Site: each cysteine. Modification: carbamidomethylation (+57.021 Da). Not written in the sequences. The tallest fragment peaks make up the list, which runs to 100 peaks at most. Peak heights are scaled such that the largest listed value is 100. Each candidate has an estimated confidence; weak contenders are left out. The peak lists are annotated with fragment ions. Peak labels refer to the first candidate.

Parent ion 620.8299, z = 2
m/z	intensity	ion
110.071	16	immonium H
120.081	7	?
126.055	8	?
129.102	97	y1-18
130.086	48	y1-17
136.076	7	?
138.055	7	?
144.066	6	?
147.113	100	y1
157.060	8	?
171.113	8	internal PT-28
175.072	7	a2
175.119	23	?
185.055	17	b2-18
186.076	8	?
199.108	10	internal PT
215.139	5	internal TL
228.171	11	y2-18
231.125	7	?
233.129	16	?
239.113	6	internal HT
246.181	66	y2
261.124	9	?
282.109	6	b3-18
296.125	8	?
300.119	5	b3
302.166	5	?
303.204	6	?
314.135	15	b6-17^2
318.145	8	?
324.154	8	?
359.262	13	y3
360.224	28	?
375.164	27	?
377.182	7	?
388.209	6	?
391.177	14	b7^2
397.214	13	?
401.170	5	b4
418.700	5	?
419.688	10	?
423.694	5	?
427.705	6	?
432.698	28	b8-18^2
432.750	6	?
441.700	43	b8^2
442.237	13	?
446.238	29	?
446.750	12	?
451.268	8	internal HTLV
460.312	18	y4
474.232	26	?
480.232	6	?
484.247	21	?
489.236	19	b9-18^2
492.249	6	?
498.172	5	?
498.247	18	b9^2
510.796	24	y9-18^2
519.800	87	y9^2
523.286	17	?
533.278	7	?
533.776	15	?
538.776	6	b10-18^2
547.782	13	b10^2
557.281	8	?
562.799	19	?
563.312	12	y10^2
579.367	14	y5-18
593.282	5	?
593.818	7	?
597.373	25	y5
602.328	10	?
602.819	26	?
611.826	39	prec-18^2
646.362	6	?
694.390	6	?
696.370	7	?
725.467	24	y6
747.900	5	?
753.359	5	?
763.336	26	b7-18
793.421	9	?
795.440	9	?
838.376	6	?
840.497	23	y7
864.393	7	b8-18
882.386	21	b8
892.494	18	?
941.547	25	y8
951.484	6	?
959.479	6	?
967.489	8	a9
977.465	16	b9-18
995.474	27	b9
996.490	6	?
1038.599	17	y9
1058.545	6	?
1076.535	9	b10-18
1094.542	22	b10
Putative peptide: (fo)-SSPTDKHTLVK, 80%; alternatively S(fo)SPTDKHTLVK, 10%

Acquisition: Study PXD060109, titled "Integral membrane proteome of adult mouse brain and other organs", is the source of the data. Source organism: Mus musculus. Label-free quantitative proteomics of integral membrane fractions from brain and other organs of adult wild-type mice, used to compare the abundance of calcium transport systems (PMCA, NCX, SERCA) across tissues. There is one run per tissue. Recorded for this sample: genotype: wild type; material: forebrain; extract: integral membrane fraction (carbonate-extracted); time: adult. Digestion of the proteins employed trypsin.